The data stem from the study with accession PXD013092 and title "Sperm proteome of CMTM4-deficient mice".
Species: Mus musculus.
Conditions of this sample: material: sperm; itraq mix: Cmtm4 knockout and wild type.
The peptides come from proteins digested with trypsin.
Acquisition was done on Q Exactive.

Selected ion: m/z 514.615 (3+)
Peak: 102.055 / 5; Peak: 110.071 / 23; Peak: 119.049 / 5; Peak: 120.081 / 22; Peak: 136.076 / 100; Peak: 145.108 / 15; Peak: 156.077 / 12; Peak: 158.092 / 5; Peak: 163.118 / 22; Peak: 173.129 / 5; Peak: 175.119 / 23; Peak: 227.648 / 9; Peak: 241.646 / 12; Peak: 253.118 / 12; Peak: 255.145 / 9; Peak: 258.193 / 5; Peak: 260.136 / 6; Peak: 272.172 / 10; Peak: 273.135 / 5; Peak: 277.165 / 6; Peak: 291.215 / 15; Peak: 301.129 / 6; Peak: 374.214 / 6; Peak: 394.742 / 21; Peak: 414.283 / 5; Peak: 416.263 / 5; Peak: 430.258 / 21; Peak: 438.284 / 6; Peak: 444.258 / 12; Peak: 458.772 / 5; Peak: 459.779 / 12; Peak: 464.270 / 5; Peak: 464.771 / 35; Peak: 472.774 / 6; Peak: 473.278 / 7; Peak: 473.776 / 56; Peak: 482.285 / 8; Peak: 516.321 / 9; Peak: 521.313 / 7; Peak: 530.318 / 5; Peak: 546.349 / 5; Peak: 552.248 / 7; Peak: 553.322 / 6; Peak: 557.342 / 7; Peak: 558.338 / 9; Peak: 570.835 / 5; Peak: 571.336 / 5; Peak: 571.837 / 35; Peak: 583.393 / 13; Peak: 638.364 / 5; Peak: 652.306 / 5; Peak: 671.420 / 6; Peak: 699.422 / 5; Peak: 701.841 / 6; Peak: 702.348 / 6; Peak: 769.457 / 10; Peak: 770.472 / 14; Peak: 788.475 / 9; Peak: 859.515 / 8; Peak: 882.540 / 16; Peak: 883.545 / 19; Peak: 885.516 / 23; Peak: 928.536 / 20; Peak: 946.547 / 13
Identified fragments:
| m/z | ion |
|---|---|
| 253.118 | y2 +YA |
| 546.349 | b2 +[iTRAQ4plex]-EK[iTRAQ4plex] |
| 788.475 | b4 +LE |
| 394.742 | b4^2 |
| 859.515 | b5 +A |
| 430.258 | b5^2 |
| 946.547 | b6 +S |
| 473.776 | b6^2 |
| 530.318 | b7^2 +I |
| 770.472 | b4-H2O |
| 928.536 | b6-H2O |
| 464.771 | b6-H2O^2 |
| 521.313 | b7-H2O^2 |
| 571.837 | b8-H2O^2 |
| 102.055 | Imm-E |
| 136.076 | Imm-Y |
| 145.108 | intact tag |
Ranking:
1. [iTRAQ4plex]-EK[iTRAQ4plex]LEASITEYA, 0.99
Mods: an iTRAQ 4-plex tag on the N-terminus and an iTRAQ 4-plex tag on K2; Monoisotopic mass: 1540.8228 Da; Backbone bonds with an ion: 6 of 10; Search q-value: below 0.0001; Organism: Mus musculus; Neutral mass: 1540.823 Da; Order not fixed by the main ion series: E1-K2, L3-E4, T8-E9, Y10-A11